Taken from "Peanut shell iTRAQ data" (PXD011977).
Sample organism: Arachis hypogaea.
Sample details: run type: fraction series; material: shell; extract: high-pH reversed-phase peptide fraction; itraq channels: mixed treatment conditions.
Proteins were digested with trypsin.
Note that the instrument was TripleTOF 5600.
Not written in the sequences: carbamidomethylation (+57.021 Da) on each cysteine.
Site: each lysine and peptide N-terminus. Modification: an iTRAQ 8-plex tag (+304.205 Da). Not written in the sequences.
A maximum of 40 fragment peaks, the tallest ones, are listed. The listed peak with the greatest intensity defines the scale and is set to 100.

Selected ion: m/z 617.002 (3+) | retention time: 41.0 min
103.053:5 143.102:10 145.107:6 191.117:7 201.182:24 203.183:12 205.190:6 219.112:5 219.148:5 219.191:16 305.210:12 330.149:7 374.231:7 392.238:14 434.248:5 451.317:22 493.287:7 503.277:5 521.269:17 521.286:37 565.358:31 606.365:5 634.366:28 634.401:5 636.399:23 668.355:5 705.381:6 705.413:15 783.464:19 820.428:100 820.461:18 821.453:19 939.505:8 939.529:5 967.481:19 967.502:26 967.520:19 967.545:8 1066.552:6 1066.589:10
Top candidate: SELADFVFANK (99%)
Mods: only the fixed ones; Bond coverage: 10 of 10; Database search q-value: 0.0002; Observed mass: 1847.984 Da; Stretches of unproven order: none
What each peak is: 820.428 [b(5)] | 521.286 [b(2)] | 565.358 [y(2)] | 634.366 [b(3)] | 967.502 [b(6)] | 636.399 [y(3)] | 451.317 [y(1)] | 783.464 [y(4)] | 705.413 [b(4)] | 392.238 [b(1)] | 305.210 [tag ion] | 1066.589 [b(7)] | 939.505 [a(6)] | 493.287 [a(2)] | 191.117 [int(FA-CO)] | 219.112 [int(FA)] | 503.277 [b(2)-H2O] | 606.365 [a(3)]